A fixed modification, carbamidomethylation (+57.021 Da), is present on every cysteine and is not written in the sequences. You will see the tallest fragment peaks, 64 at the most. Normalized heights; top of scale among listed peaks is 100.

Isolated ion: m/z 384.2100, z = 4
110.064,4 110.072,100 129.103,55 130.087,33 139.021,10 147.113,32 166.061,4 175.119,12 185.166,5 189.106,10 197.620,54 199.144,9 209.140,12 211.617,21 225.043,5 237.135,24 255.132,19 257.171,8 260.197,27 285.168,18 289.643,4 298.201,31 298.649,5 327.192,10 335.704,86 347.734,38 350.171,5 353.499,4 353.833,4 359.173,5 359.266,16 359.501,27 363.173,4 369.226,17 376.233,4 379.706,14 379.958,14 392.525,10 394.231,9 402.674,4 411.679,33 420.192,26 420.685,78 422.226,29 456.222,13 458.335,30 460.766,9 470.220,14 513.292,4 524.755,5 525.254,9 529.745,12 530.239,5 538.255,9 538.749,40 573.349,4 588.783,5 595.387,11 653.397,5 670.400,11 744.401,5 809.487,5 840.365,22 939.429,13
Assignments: [(147.113, "y1"), (260.197, "y2"), (359.266, "y3"), (458.335, "y4"), (595.387, "y5"), (298.201, "y5(2+)"), (347.734, "y6(2+)"), (809.487, "y7"), (513.292, "y9(2+)"), (285.168, "b2"), (422.226, "b3"), (211.617, "b3(2+)"), (255.132, "b4(2+)"), (298.649, "b5(2+)"), (363.173, "b6(2+)"), (840.365, "b7"), (420.685, "b7(2+)"), (939.429, "b8"), (470.220, "b8(2+)"), (538.749, "b9(2+)"), (359.501, "b9(3+)"), (392.525, "b10(3+)"), (129.103, "y1-H2O"), (130.087, "y1-NH3"), (460.766, "y8-H2O(2+)"), (289.643, "b5-H2O(2+)"), (411.679, "b7-H2O(2+)"), (529.745, "b9-H2O(2+)"), (530.239, "b9-NH3(2+)"), (257.171, "a2"), (394.231, "a3"), (379.706, "p-H2O(4+)"), (379.958, "p-NH3(4+)"), (199.144, "VV internal"), (209.140, "VH-CO internal"), (237.135, "VH internal"), (110.072, "H immonium")]
Proposed peptide: RQHSSQ(deam)DVHVVLK
Confidence in the match: high
Competing matches: n/a
Modifications: deamidation on Q6; Calculated mass: 1532.8059 Da; Error: +3.2 ppm; Intensity explained: 71%; Species: Homo sapiens

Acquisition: The sample was obtained from Homo sapiens. The proteins were cleaved with trypsin. Ions fragmented via HCD.